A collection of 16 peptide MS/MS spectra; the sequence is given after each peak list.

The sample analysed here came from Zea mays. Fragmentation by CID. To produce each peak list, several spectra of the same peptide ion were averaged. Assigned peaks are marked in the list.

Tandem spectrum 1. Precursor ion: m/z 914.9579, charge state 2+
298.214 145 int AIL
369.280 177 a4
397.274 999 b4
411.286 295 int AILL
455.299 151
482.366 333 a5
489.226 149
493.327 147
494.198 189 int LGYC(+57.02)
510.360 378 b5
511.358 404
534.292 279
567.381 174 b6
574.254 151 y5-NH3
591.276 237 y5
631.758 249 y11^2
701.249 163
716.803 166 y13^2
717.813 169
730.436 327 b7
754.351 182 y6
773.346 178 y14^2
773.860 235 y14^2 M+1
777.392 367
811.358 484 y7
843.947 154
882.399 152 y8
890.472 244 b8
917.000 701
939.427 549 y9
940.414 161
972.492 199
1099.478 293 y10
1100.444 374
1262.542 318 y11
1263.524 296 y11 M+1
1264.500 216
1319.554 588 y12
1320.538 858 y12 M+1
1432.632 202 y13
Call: VAILLGYC(+57.02)GAGYQGMQK (0.99)

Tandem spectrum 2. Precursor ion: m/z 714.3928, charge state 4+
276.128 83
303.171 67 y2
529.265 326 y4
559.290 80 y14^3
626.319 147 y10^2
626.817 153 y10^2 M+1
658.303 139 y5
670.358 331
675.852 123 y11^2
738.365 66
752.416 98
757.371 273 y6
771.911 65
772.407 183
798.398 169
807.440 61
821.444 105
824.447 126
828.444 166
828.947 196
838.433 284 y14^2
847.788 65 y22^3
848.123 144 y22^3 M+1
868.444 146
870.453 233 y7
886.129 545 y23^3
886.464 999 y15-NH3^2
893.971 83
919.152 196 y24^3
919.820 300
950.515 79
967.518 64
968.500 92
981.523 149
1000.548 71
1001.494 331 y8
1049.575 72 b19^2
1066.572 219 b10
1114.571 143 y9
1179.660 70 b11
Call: VVDALRPVTDLPLDVHLMIVEPEQR (0.99)

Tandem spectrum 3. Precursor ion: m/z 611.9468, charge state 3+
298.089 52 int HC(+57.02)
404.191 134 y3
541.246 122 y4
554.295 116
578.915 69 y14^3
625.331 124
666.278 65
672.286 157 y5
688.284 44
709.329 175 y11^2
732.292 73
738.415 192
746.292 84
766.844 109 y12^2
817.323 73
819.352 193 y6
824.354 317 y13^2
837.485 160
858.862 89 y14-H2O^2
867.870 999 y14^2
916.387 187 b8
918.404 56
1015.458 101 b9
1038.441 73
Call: VSDDVRDEVFMHC(+57.02)PK (0.99)

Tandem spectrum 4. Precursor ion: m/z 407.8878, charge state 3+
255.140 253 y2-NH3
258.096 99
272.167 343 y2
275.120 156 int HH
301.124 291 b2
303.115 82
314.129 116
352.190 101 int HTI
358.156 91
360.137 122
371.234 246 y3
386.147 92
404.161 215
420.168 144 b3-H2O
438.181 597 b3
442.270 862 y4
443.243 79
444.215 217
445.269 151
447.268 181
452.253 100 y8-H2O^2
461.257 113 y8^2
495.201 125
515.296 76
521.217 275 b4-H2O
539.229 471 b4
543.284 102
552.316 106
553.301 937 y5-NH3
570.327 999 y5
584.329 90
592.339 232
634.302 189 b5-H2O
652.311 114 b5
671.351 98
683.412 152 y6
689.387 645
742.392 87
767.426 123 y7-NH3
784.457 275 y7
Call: YHHTIQAVPR (0.99)

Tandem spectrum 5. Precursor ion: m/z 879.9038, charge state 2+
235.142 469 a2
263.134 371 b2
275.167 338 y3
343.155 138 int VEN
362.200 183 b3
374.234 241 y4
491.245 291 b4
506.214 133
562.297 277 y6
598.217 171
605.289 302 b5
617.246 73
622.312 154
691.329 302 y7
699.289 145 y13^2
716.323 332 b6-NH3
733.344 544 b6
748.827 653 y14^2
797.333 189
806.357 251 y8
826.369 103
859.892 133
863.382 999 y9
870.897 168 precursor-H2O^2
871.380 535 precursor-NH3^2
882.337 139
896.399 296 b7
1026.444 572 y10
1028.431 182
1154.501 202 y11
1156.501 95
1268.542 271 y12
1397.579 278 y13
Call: YVVENQYGDEGMVAGK (0.99)

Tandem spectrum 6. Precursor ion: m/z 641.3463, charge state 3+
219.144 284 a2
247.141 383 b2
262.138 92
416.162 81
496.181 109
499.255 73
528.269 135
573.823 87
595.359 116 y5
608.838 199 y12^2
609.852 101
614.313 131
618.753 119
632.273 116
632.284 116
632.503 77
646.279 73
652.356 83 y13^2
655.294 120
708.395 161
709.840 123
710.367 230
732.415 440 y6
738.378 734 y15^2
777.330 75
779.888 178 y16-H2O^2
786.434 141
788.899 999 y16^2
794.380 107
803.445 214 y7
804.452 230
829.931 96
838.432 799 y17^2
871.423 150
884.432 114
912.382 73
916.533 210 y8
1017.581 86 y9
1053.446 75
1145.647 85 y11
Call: VFVTGDSAGATIAHHLAVR (0.99)

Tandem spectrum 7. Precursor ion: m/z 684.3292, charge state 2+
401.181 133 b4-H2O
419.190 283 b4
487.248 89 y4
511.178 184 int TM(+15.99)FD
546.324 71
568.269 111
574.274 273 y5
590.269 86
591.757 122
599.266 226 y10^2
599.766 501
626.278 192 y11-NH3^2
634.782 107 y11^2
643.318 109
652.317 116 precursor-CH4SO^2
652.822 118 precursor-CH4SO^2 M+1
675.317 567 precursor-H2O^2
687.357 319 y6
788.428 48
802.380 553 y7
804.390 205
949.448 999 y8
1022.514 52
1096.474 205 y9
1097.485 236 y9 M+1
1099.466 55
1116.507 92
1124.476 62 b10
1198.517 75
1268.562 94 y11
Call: VATM(+15.99)FDLSDQPK (0.99)

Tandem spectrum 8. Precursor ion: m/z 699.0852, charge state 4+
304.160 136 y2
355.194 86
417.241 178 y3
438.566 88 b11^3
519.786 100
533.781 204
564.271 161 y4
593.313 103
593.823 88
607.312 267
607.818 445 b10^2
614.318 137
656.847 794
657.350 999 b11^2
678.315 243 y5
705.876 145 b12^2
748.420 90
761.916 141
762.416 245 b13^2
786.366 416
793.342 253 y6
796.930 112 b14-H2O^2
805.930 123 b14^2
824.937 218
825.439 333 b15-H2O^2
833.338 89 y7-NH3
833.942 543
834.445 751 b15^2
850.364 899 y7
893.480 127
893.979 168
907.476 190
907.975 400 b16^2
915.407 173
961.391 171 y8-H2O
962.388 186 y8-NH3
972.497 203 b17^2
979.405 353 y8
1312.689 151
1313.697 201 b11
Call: (+42.01)-VGYN(+0.98)PDKIHFVPISGFEGDNM(+15.99)IER (0.90); alternatively VGYN(+0.98)PDK(+42.01)IHFVPISGFEGDNM(+15.99)IER (0.10)

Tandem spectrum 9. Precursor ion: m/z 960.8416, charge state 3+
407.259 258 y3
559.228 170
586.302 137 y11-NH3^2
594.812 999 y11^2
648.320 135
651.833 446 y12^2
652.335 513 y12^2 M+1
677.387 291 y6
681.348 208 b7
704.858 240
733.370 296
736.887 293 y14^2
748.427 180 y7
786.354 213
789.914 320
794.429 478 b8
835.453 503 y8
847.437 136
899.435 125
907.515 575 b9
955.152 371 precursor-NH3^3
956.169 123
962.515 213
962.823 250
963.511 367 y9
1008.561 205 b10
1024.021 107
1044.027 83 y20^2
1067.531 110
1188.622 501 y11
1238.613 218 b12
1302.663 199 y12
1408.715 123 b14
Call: VPPQTSAIITN(+0.98)DGIGINPQQSAGNVFLK (0.90)

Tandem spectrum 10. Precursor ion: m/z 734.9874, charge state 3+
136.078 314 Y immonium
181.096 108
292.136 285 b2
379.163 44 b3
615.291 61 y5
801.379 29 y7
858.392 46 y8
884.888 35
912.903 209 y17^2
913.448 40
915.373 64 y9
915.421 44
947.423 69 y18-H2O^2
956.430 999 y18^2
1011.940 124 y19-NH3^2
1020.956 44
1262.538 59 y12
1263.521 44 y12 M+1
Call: YQSGGYERPSYGGGEGYYGR (0.90)

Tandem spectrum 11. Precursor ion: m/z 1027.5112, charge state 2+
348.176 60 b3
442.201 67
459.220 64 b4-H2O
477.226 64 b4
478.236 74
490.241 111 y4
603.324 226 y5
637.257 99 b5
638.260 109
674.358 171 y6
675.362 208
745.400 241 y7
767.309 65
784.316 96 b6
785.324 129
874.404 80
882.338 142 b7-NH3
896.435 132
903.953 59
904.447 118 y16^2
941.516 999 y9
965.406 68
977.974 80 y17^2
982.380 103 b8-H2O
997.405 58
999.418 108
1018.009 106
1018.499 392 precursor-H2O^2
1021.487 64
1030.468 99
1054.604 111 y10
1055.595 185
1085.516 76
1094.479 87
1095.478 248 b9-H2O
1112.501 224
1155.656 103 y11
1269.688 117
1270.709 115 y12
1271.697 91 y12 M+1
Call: VFTEC(+57.02)FN(+0.98)TLPVAALIDDK (0.99)

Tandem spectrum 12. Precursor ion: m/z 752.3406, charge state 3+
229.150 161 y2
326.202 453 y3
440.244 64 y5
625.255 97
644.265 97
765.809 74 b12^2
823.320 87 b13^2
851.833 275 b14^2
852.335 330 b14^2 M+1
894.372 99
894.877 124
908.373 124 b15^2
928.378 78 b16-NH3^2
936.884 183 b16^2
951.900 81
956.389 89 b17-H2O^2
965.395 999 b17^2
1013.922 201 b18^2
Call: YLLDHMHEFDNDDGLGGPPL (0.90)

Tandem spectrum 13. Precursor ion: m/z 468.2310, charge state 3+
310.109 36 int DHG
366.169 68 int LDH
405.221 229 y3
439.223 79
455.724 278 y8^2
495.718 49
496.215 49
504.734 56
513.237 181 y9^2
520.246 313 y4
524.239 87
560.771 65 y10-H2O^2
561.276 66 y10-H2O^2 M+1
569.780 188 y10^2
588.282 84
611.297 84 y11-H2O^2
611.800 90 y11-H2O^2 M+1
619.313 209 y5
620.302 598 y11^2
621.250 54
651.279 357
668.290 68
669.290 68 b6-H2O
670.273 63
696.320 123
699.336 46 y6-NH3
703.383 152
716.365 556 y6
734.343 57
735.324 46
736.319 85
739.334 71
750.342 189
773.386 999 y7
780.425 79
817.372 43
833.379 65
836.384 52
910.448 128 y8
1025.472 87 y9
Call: YTLDHGPVDVMR (0.99)

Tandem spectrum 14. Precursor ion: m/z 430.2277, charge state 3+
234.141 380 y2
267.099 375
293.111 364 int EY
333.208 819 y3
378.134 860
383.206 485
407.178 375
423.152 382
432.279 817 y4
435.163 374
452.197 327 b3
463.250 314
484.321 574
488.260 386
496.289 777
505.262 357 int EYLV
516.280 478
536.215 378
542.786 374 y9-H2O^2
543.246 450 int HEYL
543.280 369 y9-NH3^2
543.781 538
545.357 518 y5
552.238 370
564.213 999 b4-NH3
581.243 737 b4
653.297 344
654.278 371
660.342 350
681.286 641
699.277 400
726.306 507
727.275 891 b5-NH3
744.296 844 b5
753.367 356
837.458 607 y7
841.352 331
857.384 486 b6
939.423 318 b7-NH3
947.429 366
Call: WQHEYLVVSK (0.99)

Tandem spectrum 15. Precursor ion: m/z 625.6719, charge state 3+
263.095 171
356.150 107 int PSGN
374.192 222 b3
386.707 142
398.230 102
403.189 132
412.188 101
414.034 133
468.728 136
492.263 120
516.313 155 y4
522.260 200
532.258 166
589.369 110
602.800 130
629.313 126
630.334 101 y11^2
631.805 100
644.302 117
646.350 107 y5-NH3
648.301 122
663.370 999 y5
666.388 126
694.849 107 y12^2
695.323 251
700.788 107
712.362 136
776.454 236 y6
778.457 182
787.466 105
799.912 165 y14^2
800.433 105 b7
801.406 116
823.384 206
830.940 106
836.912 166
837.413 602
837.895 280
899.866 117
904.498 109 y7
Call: YLPIEPSGNQLFDLIR (0.99)

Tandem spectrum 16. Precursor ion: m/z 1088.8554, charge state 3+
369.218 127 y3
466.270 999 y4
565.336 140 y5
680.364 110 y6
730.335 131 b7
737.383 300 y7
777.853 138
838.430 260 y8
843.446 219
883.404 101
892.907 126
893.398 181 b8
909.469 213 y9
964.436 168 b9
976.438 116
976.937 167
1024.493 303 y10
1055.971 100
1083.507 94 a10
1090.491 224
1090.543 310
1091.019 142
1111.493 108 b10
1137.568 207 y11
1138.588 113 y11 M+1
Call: VPVDSTMYAFDLNTQTWSALDATGDVPPPR (0.90)